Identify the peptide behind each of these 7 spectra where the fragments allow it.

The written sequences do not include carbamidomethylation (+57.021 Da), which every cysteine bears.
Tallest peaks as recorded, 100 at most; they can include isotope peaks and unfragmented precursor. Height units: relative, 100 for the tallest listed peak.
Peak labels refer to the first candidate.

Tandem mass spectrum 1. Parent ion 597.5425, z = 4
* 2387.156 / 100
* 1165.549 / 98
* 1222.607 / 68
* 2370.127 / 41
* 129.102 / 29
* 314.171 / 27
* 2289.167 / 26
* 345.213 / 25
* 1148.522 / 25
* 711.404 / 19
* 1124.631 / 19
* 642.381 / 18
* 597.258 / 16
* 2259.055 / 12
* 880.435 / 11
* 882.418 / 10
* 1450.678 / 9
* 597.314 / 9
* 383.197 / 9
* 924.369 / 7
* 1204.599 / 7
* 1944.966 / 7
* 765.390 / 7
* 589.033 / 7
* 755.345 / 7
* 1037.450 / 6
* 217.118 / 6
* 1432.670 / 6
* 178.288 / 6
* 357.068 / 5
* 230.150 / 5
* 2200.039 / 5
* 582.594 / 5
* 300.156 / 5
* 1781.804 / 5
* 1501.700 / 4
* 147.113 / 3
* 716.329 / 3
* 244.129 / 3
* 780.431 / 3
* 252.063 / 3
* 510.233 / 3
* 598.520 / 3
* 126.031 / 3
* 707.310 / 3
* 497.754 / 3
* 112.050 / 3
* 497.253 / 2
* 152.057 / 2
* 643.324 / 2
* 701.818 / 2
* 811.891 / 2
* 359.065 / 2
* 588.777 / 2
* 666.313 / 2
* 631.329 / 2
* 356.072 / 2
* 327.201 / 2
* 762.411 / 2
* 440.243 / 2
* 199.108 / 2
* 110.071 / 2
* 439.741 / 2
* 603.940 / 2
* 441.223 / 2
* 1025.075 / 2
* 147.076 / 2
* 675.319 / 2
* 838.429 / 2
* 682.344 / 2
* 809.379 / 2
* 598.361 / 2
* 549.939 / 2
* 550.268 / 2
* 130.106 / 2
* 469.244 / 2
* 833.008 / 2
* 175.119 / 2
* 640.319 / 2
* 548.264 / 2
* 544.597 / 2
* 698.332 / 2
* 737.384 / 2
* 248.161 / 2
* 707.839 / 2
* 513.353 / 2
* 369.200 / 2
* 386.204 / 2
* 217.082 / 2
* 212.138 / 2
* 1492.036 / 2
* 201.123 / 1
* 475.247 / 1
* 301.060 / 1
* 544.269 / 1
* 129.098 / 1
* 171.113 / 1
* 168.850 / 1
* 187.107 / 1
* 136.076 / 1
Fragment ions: y1+ +K at 147.113; y2+ +T at 248.161; y3+ +P at 345.213; y6+ +PTV at 642.381; y7+ +S(ph) at 809.379; y8++ +K at 469.244; y11+ +PST at 1222.607; y14++ +N(deam)GD at 755.345; y15++ +L at 811.891; y20+ at 2259.055; b6+ at 765.390; b6++ at 383.197; b7++ +L at 439.741; b8++ +N(deam) at 497.253; b10+ +GD at 1165.549; b12++ +PS at 675.319; b13+ +T at 1450.678; b15+++ +KS(ph) at 582.594; y1-H2O+ at 129.102; y2-H2O+ at 230.150; y3-H2O+ at 327.201; y7-H3PO4+ at 711.404; y11-H3PO4+ at 1124.631; y11-H2O+ at 1204.599; b10-NH3+ at 1148.522; b12-H2O++ at 666.313; b13-H2O+ at 1432.670; b18-H3PO4+ at 1944.966; precursor+ at 2387.156; internal PT-CO at 171.113; internal PT at 199.108; internal TV at 201.123; immonium H at 110.071; y1-H2O+ isotope at 130.106; b7++ isotope at 440.243; b8++ isotope at 497.754
Candidate peptides:
* KLEEQHLN(deam)GDPSTKS(ph)PTVPTK (confidence 0.90)
Elemental formula: C99H164N27O39P

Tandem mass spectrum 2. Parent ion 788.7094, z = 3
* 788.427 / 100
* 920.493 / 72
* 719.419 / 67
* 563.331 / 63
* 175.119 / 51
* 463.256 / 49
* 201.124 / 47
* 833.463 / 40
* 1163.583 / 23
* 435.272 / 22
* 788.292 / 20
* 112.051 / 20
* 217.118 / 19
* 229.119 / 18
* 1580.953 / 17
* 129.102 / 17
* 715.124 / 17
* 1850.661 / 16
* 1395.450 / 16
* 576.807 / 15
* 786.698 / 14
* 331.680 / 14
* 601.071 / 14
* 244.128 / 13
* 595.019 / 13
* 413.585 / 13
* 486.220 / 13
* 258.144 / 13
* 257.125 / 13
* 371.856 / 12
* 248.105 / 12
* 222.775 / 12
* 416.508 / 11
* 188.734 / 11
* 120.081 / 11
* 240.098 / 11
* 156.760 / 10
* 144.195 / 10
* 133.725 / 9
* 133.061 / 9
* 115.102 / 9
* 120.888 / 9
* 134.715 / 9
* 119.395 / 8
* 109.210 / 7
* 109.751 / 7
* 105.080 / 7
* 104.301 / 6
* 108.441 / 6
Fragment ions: y1+ +R at 175.119; y3+ +FI at 435.272; y4+ +Q at 563.331; y6+ +GV at 719.419; y7+ +N at 833.463; y8+ +S at 920.493; y10+ +DQ at 1163.583; b2+ +DL at 229.119; b4+ +EQ at 486.220; a2+ at 201.124; internal QQ at 257.125; immonium F at 120.081
Candidate peptides:
* DLEQQTQEDIDQSNGVQFIR with an M+1 precursor (confidence 0.90)
Elemental formula: C98H155N29O39

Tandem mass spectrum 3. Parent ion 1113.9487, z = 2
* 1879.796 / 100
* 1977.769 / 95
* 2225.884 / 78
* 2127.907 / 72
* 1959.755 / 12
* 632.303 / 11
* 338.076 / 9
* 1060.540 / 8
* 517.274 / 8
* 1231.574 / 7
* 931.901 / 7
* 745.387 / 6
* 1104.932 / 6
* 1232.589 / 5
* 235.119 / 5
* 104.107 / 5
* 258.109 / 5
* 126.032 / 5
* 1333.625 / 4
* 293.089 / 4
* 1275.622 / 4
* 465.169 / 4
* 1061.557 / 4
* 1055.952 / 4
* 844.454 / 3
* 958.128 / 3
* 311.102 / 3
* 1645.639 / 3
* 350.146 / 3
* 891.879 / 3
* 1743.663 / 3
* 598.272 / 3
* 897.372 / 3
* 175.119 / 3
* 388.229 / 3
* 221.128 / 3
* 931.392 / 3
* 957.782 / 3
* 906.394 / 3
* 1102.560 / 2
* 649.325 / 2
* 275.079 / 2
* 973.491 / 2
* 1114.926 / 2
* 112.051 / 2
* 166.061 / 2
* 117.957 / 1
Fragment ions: y1+ +R at 175.119; y3+ +NV at 388.229; y4+ +E at 517.274; y5+ +D at 632.303; y6+ +I at 745.387; y7+ +V at 844.454; y8+ +E at 973.491; y9+ +E at 1102.560; y10+ +E at 1231.574; y14+ at 1743.663; y16+ +PH at 1977.769; b5+ at 598.272; y15-H3PO4++ at 891.879; y16-H3PO4+ at 1879.796; y16-H2O+ at 1959.755; a2+ at 221.128; precursor-NH3++ at 1104.932; precursor+ at 2225.884; internal PH at 235.119; internal PHD at 350.146
Candidate peptides:
* TFPHDDS(ph)DEEEVIDENVR with an M+1 precursor (confidence 0.99)
Elemental formula: C89H133N24O41P

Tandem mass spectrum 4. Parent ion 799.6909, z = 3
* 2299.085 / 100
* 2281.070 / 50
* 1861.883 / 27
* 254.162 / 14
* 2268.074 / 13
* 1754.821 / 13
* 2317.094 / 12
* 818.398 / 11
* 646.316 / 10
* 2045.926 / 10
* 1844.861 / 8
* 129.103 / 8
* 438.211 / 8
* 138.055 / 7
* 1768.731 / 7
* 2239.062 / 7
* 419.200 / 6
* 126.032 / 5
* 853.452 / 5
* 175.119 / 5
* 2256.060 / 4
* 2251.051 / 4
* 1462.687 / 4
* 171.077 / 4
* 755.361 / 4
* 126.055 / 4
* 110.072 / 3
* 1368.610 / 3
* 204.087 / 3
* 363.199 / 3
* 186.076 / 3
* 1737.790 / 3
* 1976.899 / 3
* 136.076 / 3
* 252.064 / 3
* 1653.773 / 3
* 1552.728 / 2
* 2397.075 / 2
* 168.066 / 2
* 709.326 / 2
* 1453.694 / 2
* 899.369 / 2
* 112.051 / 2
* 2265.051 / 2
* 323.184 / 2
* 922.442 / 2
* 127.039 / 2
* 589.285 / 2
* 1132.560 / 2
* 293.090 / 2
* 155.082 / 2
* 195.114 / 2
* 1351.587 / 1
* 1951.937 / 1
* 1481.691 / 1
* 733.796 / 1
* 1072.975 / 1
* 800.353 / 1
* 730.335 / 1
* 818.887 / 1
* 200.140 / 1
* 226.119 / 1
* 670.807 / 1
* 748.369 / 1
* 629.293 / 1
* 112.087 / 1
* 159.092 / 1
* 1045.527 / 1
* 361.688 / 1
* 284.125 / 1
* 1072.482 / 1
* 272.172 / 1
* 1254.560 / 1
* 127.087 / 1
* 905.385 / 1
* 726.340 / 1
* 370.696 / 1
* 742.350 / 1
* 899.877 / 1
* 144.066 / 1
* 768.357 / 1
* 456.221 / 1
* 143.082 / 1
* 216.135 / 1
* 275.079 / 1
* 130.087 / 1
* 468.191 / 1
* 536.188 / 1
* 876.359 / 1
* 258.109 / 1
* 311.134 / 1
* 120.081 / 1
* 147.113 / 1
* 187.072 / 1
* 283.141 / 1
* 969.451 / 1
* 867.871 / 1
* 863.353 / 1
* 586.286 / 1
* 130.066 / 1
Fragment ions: y1+ +R at 175.119; y3+ +ST at 363.199; y6+ +PGE at 646.316; y8+ +AT at 818.398; y10+ +NL at 1045.527; y11+ +S at 1132.560; b2+ +RP at 254.162; b4+ +SD at 456.221; b6++ +QR at 370.696; b12++ at 733.796; y6-NH3+ at 629.293; y7-NH3+ at 730.335; y17-H3PO4++ at 922.442; y19-H3PO4+ at 2045.926; b3-H2O+ at 323.184; b4-H2O+ at 438.211; b6-H2O++ at 361.688; b7-H2O++ at 419.200; b11-H3PO4+ at 1254.560; b12-H3PO4+ at 1368.610; b13-H3PO4+ at 1481.691; b14-H3PO4+ at 1552.728; b15-H3PO4+ at 1653.773; b15-NH3++ at 867.871; precursor+ at 2397.075; immonium R-NH3 at 112.087; immonium W at 159.092
Candidate peptides:
* RPSDQRN(deam)GS(ph)WSNLATPGESTR (confidence 0.70)

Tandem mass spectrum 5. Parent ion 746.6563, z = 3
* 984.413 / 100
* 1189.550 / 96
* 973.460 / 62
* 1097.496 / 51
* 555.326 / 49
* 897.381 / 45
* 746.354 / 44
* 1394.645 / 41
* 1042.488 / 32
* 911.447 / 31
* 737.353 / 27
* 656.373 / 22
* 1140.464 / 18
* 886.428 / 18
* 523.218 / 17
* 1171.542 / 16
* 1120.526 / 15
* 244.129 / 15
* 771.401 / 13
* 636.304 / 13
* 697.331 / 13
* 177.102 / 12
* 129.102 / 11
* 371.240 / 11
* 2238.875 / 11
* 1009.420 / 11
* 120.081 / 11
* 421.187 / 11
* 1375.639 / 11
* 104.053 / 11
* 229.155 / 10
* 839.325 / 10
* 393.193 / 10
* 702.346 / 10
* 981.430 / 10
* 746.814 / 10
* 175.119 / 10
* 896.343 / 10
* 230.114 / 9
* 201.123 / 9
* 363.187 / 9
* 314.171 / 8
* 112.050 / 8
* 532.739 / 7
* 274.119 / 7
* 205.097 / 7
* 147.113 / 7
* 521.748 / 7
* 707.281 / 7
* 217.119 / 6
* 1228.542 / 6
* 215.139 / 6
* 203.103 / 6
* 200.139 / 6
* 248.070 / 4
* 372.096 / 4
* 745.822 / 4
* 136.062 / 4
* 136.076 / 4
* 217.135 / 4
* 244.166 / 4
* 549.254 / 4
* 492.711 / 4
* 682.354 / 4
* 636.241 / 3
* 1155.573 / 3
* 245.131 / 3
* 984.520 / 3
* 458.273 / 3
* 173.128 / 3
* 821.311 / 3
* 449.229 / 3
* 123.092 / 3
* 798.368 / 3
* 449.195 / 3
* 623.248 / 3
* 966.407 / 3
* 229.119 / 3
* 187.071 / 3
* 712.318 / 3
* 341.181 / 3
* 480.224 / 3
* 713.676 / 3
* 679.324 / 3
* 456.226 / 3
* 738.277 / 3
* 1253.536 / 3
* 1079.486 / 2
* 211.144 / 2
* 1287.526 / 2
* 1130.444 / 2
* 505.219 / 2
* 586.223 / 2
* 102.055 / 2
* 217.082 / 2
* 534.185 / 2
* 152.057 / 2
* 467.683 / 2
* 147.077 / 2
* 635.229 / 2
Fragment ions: y1+ +K at 147.113; y3+ +SE at 363.187; y4+ +C at 523.218; y5+ +L at 636.304; y6+ +T at 737.353; y7+ +C at 897.381; y7++ at 449.195; y8+ +S at 984.413; y8++ at 492.711; y9+ +L at 1097.496; y9++ at 549.254; y10+ +M at 1228.542; b2+ +AK at 200.139; b4+ +S(ph)I at 480.224; b8+ at 896.343; b9+ +L at 1009.420; b9++ at 505.219; b10+ +M at 1140.464; b11+ +L at 1253.536; y1-H2O+ at 129.102; y8-H2O+ at 966.407; y9-H2O+ at 1079.486; b8-H3PO4+ at 798.368; b9-H3PO4+ at 911.447; b9-H3PO4++ at 456.226; b10-H3PO4+ at 1042.488; b10-H3PO4++ at 521.748; b11-H3PO4+ at 1155.573; a9+ at 981.430; immonium E at 102.055; immonium M at 104.053
Candidate peptides:
* AKS(ph)IGEDDLMLSCTLCSEK with an M+1 precursor (confidence 0.99)
Elemental formula: C87H150N23O37PS3

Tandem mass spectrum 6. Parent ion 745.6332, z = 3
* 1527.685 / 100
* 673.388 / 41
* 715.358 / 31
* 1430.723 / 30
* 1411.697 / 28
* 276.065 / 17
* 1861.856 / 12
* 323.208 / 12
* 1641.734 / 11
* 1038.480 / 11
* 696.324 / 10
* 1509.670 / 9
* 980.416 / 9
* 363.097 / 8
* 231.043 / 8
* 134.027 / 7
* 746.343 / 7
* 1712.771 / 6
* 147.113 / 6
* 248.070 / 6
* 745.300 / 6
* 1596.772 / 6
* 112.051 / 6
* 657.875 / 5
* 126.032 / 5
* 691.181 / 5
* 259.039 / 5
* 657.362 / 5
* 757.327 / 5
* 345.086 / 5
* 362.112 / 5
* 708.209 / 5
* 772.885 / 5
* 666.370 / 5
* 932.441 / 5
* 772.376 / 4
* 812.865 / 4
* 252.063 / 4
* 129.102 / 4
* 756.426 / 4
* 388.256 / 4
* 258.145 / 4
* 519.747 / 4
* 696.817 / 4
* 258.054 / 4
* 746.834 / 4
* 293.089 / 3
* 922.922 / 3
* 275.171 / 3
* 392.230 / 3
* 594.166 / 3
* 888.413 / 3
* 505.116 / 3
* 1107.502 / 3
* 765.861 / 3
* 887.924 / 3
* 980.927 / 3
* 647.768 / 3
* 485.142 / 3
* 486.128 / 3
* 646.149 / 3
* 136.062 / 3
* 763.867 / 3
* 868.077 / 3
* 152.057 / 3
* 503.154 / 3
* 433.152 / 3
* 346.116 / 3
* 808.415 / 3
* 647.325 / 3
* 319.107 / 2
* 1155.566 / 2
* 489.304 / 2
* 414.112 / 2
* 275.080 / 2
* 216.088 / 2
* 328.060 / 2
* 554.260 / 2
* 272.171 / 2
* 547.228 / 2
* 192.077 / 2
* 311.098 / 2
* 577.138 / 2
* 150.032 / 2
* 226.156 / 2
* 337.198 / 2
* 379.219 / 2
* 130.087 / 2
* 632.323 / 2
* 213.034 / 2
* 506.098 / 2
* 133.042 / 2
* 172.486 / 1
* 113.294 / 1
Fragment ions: y1+ +K at 147.113; y2+ +Q at 275.171; y3+ +L at 388.256; y4+ +T at 489.304; y6+ +PS at 673.388; y6++ at 337.198; y9+ +PS(ph)T at 1038.480; y9++ at 519.747; y13+ at 1527.685; y14+ +N at 1641.734; y15+ +A at 1712.771; y17++ +SC at 980.416; b2+ +CN(deam) at 276.065; b3+ +S at 363.097; b5+ +CA at 594.166; b6+ +N at 708.209; y1-H2O+ at 129.102; y1-NH3+ at 130.087; y2-NH3+ at 258.145; y7-H2O+ at 756.426; y10-H3PO4+ at 1107.502; y10-H3PO4++ at 554.260; y13-H2O+ at 1509.670; y13-H3PO4++ at 715.358; y14-H3PO4++ at 772.376; y17-H3PO4+ at 1861.856; b2-H2O+ at 258.054; b2-NH3+ at 259.039; b3-H2O+ at 345.086; b4-H2O+ at 505.116; b4-NH3+ at 506.098; b5-NH3+ at 577.138; b6-NH3+ at 691.181; a1+ at 133.042; a2+ at 248.070; internal PK at 226.156; internal SCA at 319.107; internal PPK at 323.208; internal CAN at 346.116; internal SCAN at 433.152
Candidate peptides:
* CN(deam)SCANPPKS(ph)PS(ph)TPSTLQK (confidence 0.90)
Elemental formula: C84H141N25O38P2S2

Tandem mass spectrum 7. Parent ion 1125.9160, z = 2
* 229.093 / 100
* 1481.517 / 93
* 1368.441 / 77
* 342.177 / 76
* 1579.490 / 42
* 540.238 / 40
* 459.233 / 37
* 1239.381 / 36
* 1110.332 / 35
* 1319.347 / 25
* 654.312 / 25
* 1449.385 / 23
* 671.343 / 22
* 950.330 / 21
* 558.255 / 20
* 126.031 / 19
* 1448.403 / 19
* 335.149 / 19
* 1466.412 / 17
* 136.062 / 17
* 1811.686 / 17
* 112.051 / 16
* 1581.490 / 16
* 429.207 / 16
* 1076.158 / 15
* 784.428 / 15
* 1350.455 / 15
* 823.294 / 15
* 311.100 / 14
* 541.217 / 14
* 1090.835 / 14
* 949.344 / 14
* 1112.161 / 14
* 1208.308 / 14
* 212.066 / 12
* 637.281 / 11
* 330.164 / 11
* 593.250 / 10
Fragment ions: y2+ +CR at 335.149; y6+ at 823.294; b2+ +NN at 229.093; b3+ +L at 342.177; b4+ +S at 429.207; b5+ +E at 558.255; b6+ +I at 671.343; b7+ +L at 784.428; y8-H3PO4+ at 949.344; y10-NH3+ at 1319.347; y11-NH3+ at 1448.403; b2-NH3+ at 212.066; b5-H2O+ at 540.238; b5-NH3+ at 541.217; b6-NH3+ at 654.312; internal LSE at 330.164
Candidate peptides:
* NNLSEILEECGS(ph)DDEECR with an M+2 precursor (confidence 0.90)
Elemental formula: C83H134N25O42PS2

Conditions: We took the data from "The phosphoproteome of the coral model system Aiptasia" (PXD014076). Species of origin: Exaiptasia diaphana. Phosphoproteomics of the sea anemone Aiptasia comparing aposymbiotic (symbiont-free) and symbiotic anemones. Proteolytic enzyme: trypsin. Processing: isotope clusters collapsed and converted to charge 1; other peaks left as measured.